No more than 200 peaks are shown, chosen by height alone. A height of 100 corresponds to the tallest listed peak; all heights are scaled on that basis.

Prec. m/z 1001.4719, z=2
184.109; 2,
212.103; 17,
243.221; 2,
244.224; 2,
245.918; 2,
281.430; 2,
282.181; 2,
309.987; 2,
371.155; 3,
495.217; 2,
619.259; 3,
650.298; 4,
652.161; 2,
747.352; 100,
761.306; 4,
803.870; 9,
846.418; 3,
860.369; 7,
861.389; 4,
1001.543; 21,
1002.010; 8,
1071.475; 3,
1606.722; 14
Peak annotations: 184.109 int PN-CO | 212.103 int PN | 282.181 b3+ | 371.155 int PGES | 495.217 int PNPGE | 650.298 y6+ | 747.352 y7+ | 803.870 y15++ | 846.418 y8+ | 1606.722 y15+
Sequences that fit: {"ALPNPGESDFQVPPGMSMK": "90%"}
Elemental formula: C87H136N22O28S2
Theoretical neutral mass: 2000.9336 Da
Explained intensity: 71%
Bonds covered: 5 of 18
Species: Trichoplusia ni
Neutral mass: 2000.929 Da
Order not fixed by the main ion series: A1-P3, P5-Q11, P14-K19

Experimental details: Species listed for the study: Spodoptera frugiperda and Trichoplusia ni. Conditions of this sample: strain: High Five; material: cells; extract: tryptic peptides, high pH reversed-phase prefractionated; method: MaxQuant Andromeda peak list, HCD FTMS. Protein digestion was performed with trypsin. Multiply charged fragments may be listed at their singly charged m/z, since the data were charge-deconvoluted.